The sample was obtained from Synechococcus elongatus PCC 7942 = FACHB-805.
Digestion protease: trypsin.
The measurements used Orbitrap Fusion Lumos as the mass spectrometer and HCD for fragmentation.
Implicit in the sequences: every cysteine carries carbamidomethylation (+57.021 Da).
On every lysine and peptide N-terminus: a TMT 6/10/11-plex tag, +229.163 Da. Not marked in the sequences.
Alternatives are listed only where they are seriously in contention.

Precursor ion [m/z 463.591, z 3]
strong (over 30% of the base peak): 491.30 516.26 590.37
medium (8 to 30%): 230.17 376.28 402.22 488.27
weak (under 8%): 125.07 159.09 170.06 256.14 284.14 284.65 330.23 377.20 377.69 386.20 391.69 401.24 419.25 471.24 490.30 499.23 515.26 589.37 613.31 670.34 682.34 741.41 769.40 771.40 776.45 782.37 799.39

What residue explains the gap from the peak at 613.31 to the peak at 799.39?
With a residue mass of 186.08, tryptophan (W) matches the gap of 186.08.

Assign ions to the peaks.
376.28	y1 +K
491.30	y2 +D
590.37	y3 +V
776.45	y4 +W
402.22	b2 +GD
516.26	b3 +N
613.31	b4 +P
799.39	b5 +W
499.23	b3-17
782.37	b5-17
488.27	a3
771.40	a5
256.14	internal PW-28
284.14	internal PW
159.09	imm(W)
230.17	tag ion

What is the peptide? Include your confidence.
GDNPWVDK - confident

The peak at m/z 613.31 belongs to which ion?
Identity of m/z 613.31: b4 - the first 4 residues (GDNP), charge 1+.

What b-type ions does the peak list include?
b2, b3, b4 and b5.

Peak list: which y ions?
y1, y2, y3 and y4.

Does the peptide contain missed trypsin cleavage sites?
The peptide contains none.